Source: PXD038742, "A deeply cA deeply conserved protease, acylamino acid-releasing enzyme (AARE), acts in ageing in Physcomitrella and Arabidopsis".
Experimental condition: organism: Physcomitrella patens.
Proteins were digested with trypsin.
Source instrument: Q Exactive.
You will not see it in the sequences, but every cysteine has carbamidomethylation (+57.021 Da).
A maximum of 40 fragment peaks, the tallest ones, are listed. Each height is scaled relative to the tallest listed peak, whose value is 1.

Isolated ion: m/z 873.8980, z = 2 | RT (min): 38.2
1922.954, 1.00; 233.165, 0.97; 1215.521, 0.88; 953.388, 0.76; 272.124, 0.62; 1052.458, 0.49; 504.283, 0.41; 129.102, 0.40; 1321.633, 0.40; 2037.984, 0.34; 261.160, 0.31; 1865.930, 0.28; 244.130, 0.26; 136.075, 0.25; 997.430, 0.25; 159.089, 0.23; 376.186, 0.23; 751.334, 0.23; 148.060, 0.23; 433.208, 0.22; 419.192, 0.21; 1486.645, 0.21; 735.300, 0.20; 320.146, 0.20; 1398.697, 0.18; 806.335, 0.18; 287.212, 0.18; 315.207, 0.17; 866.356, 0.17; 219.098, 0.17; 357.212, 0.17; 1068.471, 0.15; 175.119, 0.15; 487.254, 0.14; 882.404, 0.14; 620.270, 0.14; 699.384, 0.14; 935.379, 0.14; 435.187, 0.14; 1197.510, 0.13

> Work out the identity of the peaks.
136.08 [Imm-Y], 148.06 [y1], 219.10 [y2], 233.17 [a2], 244.13 [DK internal], 261.16 [b2], 272.12 [DGV internal], 376.19 [b3], 433.21 [b4], 435.19 [DGVY internal], 751.33 [y7], 866.36 [y8], 935.38 [y9-H2O], 953.39 [y9], 1052.46 [y10], 1197.51 [y11-H2O], 1215.52 [y11], 1486.65 [y14]

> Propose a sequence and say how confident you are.
FLDGVYVSDKGTMDAE
Chance of being right: 99%
Also possible: none

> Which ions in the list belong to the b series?
b2, b3 and b4.

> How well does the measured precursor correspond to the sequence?
Calculated m/z: 873.8982; error: -0.2 ppm.

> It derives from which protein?
Large ribosomal subunit protein uL6 alpha-beta domain-containing protein (LOC112278501, A9T4Q4, Physcomitrium patens), residues 174 to 189 (other genes whose proteins hold it: 1).

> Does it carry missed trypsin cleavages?
Missed cleavage count: 1; located after K10.